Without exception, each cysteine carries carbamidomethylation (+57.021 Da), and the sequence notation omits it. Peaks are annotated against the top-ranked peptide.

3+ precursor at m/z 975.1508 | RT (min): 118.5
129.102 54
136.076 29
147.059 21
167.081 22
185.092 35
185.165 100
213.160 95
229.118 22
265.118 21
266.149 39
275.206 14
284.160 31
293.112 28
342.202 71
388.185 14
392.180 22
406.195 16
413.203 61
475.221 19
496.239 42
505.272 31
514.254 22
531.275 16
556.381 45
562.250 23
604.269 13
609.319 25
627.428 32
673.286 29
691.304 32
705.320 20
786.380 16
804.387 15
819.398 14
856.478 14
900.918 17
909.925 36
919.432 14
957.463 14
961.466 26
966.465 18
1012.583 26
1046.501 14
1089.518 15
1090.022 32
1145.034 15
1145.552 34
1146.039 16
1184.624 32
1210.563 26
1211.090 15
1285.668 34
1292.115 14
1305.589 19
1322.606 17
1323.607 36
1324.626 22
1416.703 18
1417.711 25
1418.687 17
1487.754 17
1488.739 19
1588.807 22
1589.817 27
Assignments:
- 275.206: y2
- 556.381: y5
- 627.428: y6
- 856.478: y8
- 1012.583: y10
- 1184.624: y12
- 1285.668: y13
- 1416.703: y14
- 1487.754: y15
- 1588.807: y16
- 1089.518: y21²⁺
- 213.160: b2
- 342.202: b3
- 505.272: b4
- 129.102: y1-H2O
- 786.380: y16-NH3²⁺
- 1145.034: y22-NH3²⁺
- 1418.687: b12-H2O
- 185.165: a2
- 388.185: int EYL-H2O
- 392.180: int VEY
- 406.195: int EYL
- 136.076: Imm-Y
- 1090.022: y21²⁺ iso1
- 1417.711: y14 iso1
- 1589.817: y16 iso1
What it could be:
- IVEYLQSYD(-h2o)EITAMTGDGVNDAPALKK - tentative
- IVEYLQS(-h2o)YDEITAMTGDGVNDAPALKK - doubtful
- IVEYLQSYDE(-h2o)ITAMTGDGVNDAPALKK - doubtful
Localization is not certain.
Protein: Sarcoplasmic/endoplasmic reticulum calcium ATPase 1 (Atp2a1, Q8R429); Taxon: Mus musculus; Observed mass: 2922.431 Da

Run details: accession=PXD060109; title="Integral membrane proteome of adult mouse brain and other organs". The sample was prepared from Mus musculus. Recorded for this sample: genotype: wild type; material: skeletal muscle; extract: integral membrane fraction (carbonate-extracted); time: adult. Enzymatic digestion was performed using trypsin.